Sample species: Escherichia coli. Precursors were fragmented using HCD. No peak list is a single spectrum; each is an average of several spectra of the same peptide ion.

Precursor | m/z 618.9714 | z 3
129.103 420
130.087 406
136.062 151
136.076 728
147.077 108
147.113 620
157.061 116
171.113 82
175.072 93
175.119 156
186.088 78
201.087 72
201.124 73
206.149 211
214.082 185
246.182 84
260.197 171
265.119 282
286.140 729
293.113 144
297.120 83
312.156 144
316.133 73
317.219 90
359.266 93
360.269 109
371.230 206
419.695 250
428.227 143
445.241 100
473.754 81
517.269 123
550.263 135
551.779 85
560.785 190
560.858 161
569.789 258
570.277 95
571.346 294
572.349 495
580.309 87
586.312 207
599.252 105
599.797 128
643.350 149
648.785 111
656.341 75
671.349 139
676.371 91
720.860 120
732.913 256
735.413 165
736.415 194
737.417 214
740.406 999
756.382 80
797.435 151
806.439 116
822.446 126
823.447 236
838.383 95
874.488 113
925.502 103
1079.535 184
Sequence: YELTRT[Phospho]HSEVLEAVK (weak); YELT[Phospho]RTHSEVLEAVK (very weak); YELTRTHS[Phospho]EVLEAVK (very weak)
These differ only in where the modification sits.
Taxon: Escherichia coli
Identified fragments for the first candidate:
136.076  immonium Y
147.113  y1
129.103  y1-H2O
130.087  y1-NH3
265.119  a2
732.913  y13-H3PO4^2
586.312  parent-H3PO4^3
797.435  y14-H3PO4^2
293.113  b2
550.263  b9-H3PO4^2
599.797  b10-H3PO4^2
720.860  b12-H3PO4^2
874.488  y8
648.785  b10^2
599.252  b9^2
676.371  y12-H3PO4^2
317.219  y3
246.182  y2
756.382  b13-H3PO4^2
656.341  b11-H3PO4^2